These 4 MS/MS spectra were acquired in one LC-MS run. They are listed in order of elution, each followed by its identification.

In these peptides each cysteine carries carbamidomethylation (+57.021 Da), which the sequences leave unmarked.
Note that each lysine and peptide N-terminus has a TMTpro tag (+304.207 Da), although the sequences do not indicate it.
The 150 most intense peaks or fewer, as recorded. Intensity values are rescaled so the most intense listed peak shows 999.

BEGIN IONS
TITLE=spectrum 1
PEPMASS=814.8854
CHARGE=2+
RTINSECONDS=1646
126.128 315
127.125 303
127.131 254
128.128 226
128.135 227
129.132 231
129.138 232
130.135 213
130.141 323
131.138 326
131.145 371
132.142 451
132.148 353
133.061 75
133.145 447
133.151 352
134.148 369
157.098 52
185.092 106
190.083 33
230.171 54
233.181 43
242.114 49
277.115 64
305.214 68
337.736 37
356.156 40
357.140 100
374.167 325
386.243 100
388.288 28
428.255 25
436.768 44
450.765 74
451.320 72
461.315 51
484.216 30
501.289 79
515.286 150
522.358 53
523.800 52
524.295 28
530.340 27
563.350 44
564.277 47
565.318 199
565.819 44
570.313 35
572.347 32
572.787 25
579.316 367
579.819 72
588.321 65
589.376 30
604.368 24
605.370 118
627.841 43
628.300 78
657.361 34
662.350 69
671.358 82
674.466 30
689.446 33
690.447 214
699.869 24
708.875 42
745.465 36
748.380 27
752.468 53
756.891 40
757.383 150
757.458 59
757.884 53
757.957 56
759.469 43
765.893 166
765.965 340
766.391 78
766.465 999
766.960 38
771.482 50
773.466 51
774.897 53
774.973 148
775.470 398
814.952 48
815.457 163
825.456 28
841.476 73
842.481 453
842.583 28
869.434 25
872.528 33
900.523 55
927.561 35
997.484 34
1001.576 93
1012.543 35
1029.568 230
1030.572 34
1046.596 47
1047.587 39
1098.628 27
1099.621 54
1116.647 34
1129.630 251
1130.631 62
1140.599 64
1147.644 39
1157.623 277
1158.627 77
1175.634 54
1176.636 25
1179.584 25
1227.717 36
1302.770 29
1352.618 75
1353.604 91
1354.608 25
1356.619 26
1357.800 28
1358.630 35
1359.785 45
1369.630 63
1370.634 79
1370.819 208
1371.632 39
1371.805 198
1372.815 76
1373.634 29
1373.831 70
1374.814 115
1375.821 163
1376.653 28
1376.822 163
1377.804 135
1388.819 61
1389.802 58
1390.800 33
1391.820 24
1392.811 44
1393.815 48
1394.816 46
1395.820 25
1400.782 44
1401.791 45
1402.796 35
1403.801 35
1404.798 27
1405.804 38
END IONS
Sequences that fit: {"RQLS[Phospho]EEQPSGN": 0.99}
Calculated mass: 1627.7528 Da | Bond coverage: 6 of 10 | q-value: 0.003
Peak assignments: 126.128 (reporter) | 127.125 (reporter) | 127.131 (reporter) | 128.128 (reporter) | 128.135 (reporter) | 129.132 (reporter) | 129.138 (reporter) | 130.135 (reporter) | 130.141 (reporter) | 131.138 (reporter) | 131.145 (reporter) | 132.142 (reporter) | 132.148 (reporter) | 133.145 (reporter) | 133.151 (reporter) | 134.148 (reporter) | 190.083 (y2) | 242.114 (int. PSG) | 277.115 (y3) | 305.214 (cleaved tag) | 356.156 (y4-H2O) | 357.140 (y4-NH3) | 374.167 (y4) | 450.765 (b5-H3PO4(2+)) | 461.315 (b1) | 484.216 (y5-H2O) | 515.286 (b6-H3PO4(2+)) | 564.277 (b6(2+)) | 572.347 (b2-NH3) | 579.316 (b7-H3PO4(2+)) | 579.819 (b7-H3PO4(2+)+i) | 589.376 (b2) | 627.841 (b8-H3PO4(2+)) | 628.300 (b7(2+)) | 671.358 (b9-H3PO4(2+)) | 674.466 (a3) | 699.869 (b10-H3PO4(2+)) | 765.893 (prec-H3PO4(2+)) | 766.391 (prec-H3PO4(2+)+i) | 771.482 (b4-H3PO4) | 900.523 (b5-H3PO4) | 1029.568 (b6-H3PO4) | 1030.572 (b6-H3PO4+i) | 1157.623 (b7-H3PO4) | 1158.627 (b7-H3PO4+i)

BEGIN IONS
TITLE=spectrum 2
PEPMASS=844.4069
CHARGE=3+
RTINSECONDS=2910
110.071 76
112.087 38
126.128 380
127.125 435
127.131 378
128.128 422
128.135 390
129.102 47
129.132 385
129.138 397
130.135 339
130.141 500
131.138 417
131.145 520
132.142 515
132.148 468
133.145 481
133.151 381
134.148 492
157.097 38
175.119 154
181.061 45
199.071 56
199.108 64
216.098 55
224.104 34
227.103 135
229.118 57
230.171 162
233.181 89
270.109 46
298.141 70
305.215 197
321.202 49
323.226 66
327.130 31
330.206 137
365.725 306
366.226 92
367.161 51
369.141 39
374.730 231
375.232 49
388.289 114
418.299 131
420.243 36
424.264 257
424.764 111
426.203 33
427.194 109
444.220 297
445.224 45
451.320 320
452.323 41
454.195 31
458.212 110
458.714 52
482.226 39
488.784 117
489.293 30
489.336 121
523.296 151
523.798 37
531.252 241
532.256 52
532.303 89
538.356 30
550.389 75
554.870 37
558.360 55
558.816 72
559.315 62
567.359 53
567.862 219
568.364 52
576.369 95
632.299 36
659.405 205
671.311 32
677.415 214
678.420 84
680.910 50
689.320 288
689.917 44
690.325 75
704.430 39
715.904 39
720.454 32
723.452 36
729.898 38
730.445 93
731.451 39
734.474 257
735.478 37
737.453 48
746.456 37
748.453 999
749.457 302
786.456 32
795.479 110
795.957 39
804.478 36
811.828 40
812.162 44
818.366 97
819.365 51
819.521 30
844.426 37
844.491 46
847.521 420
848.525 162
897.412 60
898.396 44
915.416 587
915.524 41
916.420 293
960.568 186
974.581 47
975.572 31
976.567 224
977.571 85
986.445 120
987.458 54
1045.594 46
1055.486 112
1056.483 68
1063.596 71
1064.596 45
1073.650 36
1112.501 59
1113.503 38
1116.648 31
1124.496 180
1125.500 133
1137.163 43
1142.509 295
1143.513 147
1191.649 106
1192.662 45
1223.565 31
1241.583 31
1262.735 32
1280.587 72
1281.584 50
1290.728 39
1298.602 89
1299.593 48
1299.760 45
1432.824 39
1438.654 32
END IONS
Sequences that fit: {"LASTAVESAGVSS[Phospho]APEGTSPGDR isolated at M+1": 0.90, "LASTAVESAGVS[Phospho]SAPEGTSPGDR isolated at M+1": 0.05}
Calculated mass: 2529.1920 Da | Bond coverage: 18 of 22
Peak assignments (first sequence): 112.087 (immonium R-NH3) | 126.128 (reporter) | 127.125 (reporter) | 127.131 (reporter) | 128.128 (reporter) | 128.135 (reporter) | 129.102 (int. GV-CO) | 129.132 (reporter) | 129.138 (reporter) | 130.135 (reporter) | 130.141 (reporter) | 131.138 (reporter) | 131.145 (reporter) | 132.142 (reporter) | 132.148 (reporter) | 133.145 (reporter) | 133.151 (reporter) | 134.148 (reporter) | 157.097 (int. GV) | 175.119 (y1) | 199.108 (int. PE-CO) | 216.098 (int. SAG) | 227.103 (int. PE) | 229.118 (int. VE) | 270.109 (int. PGD) | 298.141 (int. APE) | 305.215 (cleaved tag) | 418.299 (b1) | 427.194 (y4-NH3) | 444.220 (y4) | 445.224 (y4+i) | 458.212 (y9(2+)) | 458.714 (y9(2+)+i) | 489.336 (b2) | 531.252 (y5) | 532.256 (y5+i) | 558.360 (b3-H2O) | 576.369 (b3) | 632.299 (y6) | 659.405 (b4-H2O) | 671.311 (y7-H2O) | 677.415 (b4) | 678.420 (b4+i) | 689.320 (y7) | 690.325 (y7+i) | 720.454 (a5) | 730.445 (b5-H2O) | 731.451 (b5-H2O+i) | 748.453 (b5) | 749.457 (b5+i) | 818.366 (y8) | 819.365 (y8+i) | 819.521 (a6) | 847.521 (b6) | 848.525 (b6+i) | 897.412 (y9-H2O) | 898.396 (y9-NH3) | 915.416 (y9) | 916.420 (y9+i) | 976.567 (b7) | 977.571 (b7+i) | 986.445 (y10) | 1045.594 (b8-H2O) | 1055.486 (y11-H3PO4) | 1056.483 (y11-H3PO4+i) | 1063.596 (b8) | 1064.596 (b8+i) | 1142.509 (y12-H3PO4) | 1143.513 (y12-H3PO4+i) | 1191.649 (b10) | 1192.662 (b10+i) | 1241.583 (y13-H3PO4) | 1262.735 (a11) | 1290.728 (b11) | 1298.602 (y14-H3PO4)

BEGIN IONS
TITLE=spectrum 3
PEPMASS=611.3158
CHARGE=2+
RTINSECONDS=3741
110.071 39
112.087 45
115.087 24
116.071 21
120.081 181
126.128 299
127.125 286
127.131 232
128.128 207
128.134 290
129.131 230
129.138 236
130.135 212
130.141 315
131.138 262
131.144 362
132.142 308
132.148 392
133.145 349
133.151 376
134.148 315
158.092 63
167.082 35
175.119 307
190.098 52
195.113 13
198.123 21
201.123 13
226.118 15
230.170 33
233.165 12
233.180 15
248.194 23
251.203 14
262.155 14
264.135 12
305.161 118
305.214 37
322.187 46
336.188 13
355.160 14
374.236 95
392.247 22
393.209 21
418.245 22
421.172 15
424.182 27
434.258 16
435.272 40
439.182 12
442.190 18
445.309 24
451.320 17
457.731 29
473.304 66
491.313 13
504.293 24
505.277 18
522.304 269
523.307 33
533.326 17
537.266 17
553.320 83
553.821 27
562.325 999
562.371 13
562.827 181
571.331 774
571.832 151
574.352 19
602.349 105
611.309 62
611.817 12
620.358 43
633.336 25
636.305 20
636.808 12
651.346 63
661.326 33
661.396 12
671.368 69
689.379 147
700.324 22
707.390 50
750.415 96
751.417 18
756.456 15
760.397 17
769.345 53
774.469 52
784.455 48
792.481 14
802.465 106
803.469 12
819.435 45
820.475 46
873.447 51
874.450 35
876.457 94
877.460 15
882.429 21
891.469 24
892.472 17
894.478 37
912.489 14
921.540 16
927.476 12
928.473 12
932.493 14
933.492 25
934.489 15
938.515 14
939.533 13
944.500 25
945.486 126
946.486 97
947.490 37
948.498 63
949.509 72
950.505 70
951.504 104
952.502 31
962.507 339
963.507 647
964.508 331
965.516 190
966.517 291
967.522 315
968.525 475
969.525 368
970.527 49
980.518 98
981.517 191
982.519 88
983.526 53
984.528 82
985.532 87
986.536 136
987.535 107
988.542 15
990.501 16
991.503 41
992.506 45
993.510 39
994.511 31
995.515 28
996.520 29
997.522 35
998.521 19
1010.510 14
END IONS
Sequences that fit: {"S[Phospho]VESLFR": 0.99}
Calculated mass: 1220.6127 Da | Bond coverage: 6 of 6 | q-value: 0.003
Peak assignments: 112.087 (immonium R-NH3) | 120.081 (immonium F) | 126.128 (reporter) | 127.125 (reporter) | 127.131 (reporter) | 128.128 (reporter) | 128.134 (reporter) | 129.131 (reporter) | 129.138 (reporter) | 130.135 (reporter) | 130.141 (reporter) | 131.138 (reporter) | 131.144 (reporter) | 132.142 (reporter) | 132.148 (reporter) | 133.145 (reporter) | 133.151 (reporter) | 134.148 (reporter) | 158.092 (y1-NH3) | 175.119 (y1) | 305.161 (y2-NH3) | 305.214 (cleaved tag) | 322.187 (y2) | 418.245 (y3-NH3) | 435.272 (y3) | 473.304 (b2-H3PO4) | 504.293 (y4-H2O) | 505.277 (y4-NH3) | 522.304 (y4) | 523.307 (y4+i) | 562.325 (prec-H3PO4(2+)) | 562.827 (prec-H3PO4(2+)+i) | 602.349 (b3-H3PO4) | 633.336 (y5-H2O) | 651.346 (y5) | 689.379 (b4-H3PO4) | 700.324 (b3) | 750.415 (y6) | 751.417 (y6+i) | 769.345 (b4-H2O) | 802.465 (b5-H3PO4) | 803.469 (b5-H3PO4+i) | 882.429 (b5-H2O)

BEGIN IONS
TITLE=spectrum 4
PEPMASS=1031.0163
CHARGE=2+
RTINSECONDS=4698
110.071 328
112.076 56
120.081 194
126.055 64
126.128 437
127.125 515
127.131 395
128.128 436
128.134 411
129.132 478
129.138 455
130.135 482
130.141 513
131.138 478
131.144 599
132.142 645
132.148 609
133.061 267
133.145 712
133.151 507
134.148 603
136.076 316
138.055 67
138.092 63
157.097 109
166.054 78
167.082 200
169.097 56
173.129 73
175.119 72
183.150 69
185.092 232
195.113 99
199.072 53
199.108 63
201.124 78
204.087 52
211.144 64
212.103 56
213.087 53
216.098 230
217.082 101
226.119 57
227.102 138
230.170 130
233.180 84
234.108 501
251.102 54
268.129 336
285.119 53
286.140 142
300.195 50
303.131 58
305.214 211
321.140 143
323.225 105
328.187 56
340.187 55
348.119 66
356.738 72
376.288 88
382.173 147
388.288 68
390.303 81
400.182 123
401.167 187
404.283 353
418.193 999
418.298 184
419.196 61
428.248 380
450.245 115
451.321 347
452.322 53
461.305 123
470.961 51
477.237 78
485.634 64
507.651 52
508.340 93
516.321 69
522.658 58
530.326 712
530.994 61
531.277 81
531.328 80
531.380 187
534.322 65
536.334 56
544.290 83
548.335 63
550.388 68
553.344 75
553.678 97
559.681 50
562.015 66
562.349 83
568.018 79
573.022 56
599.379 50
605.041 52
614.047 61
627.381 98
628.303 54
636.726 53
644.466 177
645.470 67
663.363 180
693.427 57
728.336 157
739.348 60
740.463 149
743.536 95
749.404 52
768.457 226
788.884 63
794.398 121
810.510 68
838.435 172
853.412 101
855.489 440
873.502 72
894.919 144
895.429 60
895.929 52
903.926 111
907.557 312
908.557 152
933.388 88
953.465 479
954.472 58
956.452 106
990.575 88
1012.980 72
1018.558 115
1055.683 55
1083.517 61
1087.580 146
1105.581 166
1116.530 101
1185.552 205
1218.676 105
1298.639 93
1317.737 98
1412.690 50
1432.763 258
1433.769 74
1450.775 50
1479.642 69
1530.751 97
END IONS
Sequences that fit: {"VGS[Phospho]PLDYSLVDLPSTN": 0.90}
Calculated mass: 2060.0040 Da | Bond coverage: 10 of 15 | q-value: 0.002
Peak assignments: 126.128 (reporter) | 127.125 (reporter) | 127.131 (reporter) | 128.128 (reporter) | 128.134 (reporter) | 129.132 (reporter) | 129.138 (reporter) | 130.135 (reporter) | 130.141 (reporter) | 131.138 (reporter) | 131.144 (reporter) | 132.142 (reporter) | 132.148 (reporter) | 133.145 (reporter) | 133.151 (reporter) | 134.148 (reporter) | 136.076 (immonium Y) | 157.097 (int. PS-CO) | 167.082 (int. PS-H2O) | 173.129 (int. SL-CO) | 183.150 (int. PL-CO) | 185.092 (int. PS) | 201.124 (int. SL) | 211.144 (int. PL) | 216.098 (y2-H2O) | 217.082 (y2-NH3) | 234.108 (y2) | 251.102 (int. YS) | 268.129 (int. PST-H2O) | 286.140 (int. PST) | 303.131 (y3-H2O) | 305.214 (cleaved tag) | 321.140 (y3) | 328.187 (int. LVD) | 376.288 (a1) | 400.182 (y4-H2O) | 401.167 (y4-NH3) | 404.283 (b1) | 418.193 (y4) | 419.196 (y4+i) | 461.305 (b2) | 530.326 (b3-H3PO4) | 531.277 (y5) | 531.328 (b3-H3PO4+i) | 627.381 (b4-H3PO4) | 628.303 (b3) | 740.463 (b5-H3PO4) | 838.435 (b5) | 855.489 (b6-H3PO4) | 953.465 (b6) | 954.472 (b6+i) | 1018.558 (b7-H3PO4) | 1105.581 (b8-H3PO4) | 1116.530 (b7) | 1185.552 (b8-H2O) | 1218.676 (b9-H3PO4) | 1298.639 (b9-H2O) | 1317.737 (b10-H3PO4) | 1432.763 (b11-H3PO4) | 1433.769 (b11-H3PO4+i) | 1530.751 (b11)

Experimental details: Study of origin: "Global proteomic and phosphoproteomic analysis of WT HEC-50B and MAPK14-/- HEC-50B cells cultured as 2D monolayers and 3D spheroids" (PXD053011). The sample was sourced from Homo sapiens. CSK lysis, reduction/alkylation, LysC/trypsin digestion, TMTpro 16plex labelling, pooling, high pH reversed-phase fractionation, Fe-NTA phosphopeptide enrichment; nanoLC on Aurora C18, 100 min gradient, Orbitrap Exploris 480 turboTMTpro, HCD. enzyme=trypsin. Fragmentation was carried out by HCD, with Orbitrap Exploris 480 as the instrument.